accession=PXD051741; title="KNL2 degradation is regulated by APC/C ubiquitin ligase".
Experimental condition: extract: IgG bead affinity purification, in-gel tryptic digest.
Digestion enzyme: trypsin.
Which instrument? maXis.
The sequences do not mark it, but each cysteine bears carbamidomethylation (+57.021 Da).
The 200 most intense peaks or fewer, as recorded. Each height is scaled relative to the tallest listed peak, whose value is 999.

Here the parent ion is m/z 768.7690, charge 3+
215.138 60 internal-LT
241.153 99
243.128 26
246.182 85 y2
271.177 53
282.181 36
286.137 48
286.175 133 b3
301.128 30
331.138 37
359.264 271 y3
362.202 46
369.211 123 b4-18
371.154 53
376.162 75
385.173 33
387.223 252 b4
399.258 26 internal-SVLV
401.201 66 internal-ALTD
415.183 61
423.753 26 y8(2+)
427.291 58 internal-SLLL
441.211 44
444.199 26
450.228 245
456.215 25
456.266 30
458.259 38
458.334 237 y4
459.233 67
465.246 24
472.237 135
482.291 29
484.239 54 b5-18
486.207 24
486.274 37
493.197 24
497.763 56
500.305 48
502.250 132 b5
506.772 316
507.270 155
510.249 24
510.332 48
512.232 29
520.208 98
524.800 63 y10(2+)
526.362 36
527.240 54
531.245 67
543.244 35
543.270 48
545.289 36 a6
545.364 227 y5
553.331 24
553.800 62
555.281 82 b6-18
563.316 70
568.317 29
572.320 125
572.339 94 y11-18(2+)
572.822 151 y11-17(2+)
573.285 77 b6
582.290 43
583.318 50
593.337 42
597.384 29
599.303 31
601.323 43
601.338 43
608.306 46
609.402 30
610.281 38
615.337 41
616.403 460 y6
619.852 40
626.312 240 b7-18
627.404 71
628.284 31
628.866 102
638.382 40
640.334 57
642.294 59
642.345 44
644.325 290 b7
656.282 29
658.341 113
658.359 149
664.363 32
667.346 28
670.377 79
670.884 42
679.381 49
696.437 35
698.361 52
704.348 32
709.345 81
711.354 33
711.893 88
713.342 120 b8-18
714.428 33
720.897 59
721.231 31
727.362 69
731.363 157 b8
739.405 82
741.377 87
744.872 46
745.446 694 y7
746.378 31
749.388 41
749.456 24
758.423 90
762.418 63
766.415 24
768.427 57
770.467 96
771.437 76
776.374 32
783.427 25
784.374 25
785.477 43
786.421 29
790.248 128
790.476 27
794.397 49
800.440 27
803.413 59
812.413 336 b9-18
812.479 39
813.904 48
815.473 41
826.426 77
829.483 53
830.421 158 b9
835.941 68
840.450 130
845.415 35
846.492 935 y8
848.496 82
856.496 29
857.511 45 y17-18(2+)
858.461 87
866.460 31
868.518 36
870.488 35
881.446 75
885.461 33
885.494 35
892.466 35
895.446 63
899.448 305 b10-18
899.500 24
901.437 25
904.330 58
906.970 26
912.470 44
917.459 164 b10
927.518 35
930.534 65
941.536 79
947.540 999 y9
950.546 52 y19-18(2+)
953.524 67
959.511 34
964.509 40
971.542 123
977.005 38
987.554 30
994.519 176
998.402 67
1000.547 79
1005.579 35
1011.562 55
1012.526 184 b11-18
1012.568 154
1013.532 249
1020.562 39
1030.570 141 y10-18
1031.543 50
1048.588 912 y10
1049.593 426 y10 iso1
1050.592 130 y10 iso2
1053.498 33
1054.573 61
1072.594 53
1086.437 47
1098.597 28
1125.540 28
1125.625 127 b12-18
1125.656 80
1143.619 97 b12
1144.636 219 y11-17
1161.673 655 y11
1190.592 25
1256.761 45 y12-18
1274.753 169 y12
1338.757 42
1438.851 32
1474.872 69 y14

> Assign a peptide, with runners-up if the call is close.
TALTDAASVSLLLTTTEASVLVK
Probability: 99%

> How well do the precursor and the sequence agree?
m/z (calc) = 768.7685; error = +0.7 ppm.

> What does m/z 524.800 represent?
m/z 524.800 is due to y10(2+), that is, the last 10 residues (TTTEASVLVK), charge 2+.